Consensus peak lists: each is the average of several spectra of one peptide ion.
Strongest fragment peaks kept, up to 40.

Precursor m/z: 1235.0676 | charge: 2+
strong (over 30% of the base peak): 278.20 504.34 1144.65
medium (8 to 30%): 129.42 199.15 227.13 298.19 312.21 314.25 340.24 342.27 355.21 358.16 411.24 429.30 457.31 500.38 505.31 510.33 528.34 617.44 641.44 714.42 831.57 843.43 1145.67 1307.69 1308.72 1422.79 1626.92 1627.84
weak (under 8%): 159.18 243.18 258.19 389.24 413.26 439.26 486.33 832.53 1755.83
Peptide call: DGAGGVAWEGFDYPTDTLLPEMK - very strong
Elemental formula: C111H161N25O37S
Matched intensity: 80%
Bond coverage: 11 of 22
Order taken from the database: D1-G5, G10-F11, D12-Y13, P14-D16, T17-L18, P20-E21, M22-K23
Matched peaks: y4 = 504.34 | y10 = 1144.65 | y2 = 278.20 | b3-NH3 = 227.13 | y5 = 617.44 | y4 isotope = 505.31 | b5 = 358.16 | y10 isotope = 1145.67 | y11 or b13-H2O = 1307.69 | b7 = 528.34 | b7-H2O = 510.33 | y14 = 1626.92 | a6 = 429.30 | y7 = 831.57 | y14 isotope = 1627.84 | b6 = 457.31 | b5-H2O = 340.24 | a7 = 500.38 | b9 = 843.43 | y12 = 1422.79 | b8 = 714.42 | y7 isotope = 832.53 | y3-H2O = 389.24 | b6-H2O = 439.26 | y4-H2O = 486.33 | y15 = 1755.83 | immonium W = 159.18

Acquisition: The sample was taken from Zea mays. Peptide fragmentation: HCD. The fragment scans are low resolution (about ±0.5 m/z).